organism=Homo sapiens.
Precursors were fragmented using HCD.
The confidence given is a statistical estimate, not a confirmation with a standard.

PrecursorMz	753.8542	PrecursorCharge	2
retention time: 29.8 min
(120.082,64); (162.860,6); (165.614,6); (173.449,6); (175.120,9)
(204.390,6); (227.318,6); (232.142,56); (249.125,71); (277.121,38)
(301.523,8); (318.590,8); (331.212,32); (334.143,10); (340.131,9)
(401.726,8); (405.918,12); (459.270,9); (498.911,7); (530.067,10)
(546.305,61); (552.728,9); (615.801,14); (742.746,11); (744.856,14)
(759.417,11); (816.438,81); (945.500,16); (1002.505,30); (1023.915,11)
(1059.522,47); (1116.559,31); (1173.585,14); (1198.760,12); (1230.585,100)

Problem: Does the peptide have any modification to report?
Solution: No.

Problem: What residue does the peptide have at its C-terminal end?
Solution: It is arginine (R).

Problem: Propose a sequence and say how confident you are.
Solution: {"FEGGGGGEGNVSQVGR": "almost certain"}

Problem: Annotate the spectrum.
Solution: [(120.082, "F immonium"), (175.120, "y1"), (232.142, "y2"), (249.125, "a2"), (277.121, "b2"), (331.212, "y3"), (334.143, "b3"), (459.270, "y4"), (546.305, "y5"), (615.801, "y14^2"), (744.856, "precursor-18^2"), (759.417, "y7"), (816.438, "y8"), (1002.505, "y10"), (1059.522, "y11"), (1116.559, "y12"), (1230.585, "y14")]

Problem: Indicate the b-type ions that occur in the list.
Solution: b2 and b3.

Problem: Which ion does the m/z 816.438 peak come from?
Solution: The peak at m/z 816.438 comes from y8, that is, the last 8 residues (GNVSQVGR), charge 1+.

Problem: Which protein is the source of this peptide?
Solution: Dual specificity testis-specific protein kinase 2 (TESK2, Q96S53), residues 22 to 37.

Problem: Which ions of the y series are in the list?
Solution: y1, y2, y3, y4, y5, y7, y8, y10, y11, y12 and y14.